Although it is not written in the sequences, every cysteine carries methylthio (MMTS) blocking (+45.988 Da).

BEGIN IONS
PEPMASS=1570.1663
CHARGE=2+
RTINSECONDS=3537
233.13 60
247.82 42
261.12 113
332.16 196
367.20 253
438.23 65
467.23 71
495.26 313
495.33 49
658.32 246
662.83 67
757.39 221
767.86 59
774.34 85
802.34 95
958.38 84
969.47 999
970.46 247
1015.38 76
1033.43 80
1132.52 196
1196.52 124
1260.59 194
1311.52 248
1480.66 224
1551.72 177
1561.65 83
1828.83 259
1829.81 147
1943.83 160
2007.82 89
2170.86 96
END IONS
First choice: YPAYSGYSSGYN(deam)GGYAGYGAYPDVYGAYGK
Match probability: 98%
Chemical formula: C147H187N31O47
Calculated monoisotopic mass: 3138.3196 Da
Mass error: -0.5 ppm
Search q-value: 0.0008
Protein: Keratin-associated protein 19-2-like isoform X1 (LOC103514844, A0A1S4EIP7)
Location: 124-153
Species: Diaphorina citri
Measured neutral mass: 3138.318 Da
Marked peaks: y3 367.20, y4 438.23, y5 495.26, y6 658.32, y7 757.39, y9 969.47, y10 1132.52, y12 1260.59, y14 1480.66, y15 1551.72, y18 1828.83, y19 1943.83, b2 261.12, b3 332.16, b7 802.34, b10 1033.43, b12 1311.52, b20 2007.82, b21 2170.86, y15-NH3^2 767.86, b9-H2O 958.38, a2 233.13, parent-NH3^2 1561.65

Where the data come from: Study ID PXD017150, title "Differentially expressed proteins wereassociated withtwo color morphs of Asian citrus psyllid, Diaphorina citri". Species: Diaphorina citri. The protein sample was treated with trypsin for digestion. Run on Q Exactive.